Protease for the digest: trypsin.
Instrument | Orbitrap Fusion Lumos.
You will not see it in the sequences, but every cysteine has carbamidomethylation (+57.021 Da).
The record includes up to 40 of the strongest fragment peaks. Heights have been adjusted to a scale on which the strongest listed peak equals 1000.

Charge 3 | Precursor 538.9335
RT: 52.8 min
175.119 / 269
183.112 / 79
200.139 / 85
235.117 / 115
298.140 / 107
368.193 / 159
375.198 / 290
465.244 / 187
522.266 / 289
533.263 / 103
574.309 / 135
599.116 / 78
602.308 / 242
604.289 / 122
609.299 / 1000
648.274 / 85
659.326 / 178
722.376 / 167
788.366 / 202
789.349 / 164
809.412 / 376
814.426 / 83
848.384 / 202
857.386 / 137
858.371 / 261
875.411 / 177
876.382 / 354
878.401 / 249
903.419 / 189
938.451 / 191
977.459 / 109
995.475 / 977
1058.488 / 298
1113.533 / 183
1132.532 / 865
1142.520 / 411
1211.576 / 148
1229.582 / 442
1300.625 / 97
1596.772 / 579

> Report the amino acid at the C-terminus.
Arginine (R).

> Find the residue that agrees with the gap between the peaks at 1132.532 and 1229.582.
The peaks are 97.050 apart, matching proline (P) with residue mass 97.053.

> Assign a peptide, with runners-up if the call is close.
  QSVAPHGESISFAER [99%]

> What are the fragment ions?
y1	175.12
internal-PH	235.12
b3-NH3	298.14
b4-H2O	368.19
y3	375.20
b5-H2O	465.24
y4	522.27
p-NH3(3+)	533.26
b6-H2O	602.31
y5	609.30
b7-H2O	659.33
y6	722.38
b8-H2O	788.37
b8-NH3	789.35
y7	809.41
b9-NH3	876.38
y8	938.45
y9-H2O	977.46
y9	995.48
y10	1132.53
y11-H2O	1211.58
y11	1229.58
y12	1300.63

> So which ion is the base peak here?
m/z 609.299, ion y5, the last 5 residues (SFAER), charge 1+.

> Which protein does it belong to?
Mitochondrial dicarboxylate carrier (g.39000, A0A1B6FSR3, Cuerna arida), residues 101 to 115.

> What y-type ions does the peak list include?
y1, y3, y4, y5, y6, y7, y8, y9, y10, y11 and y12.

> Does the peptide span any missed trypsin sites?
No.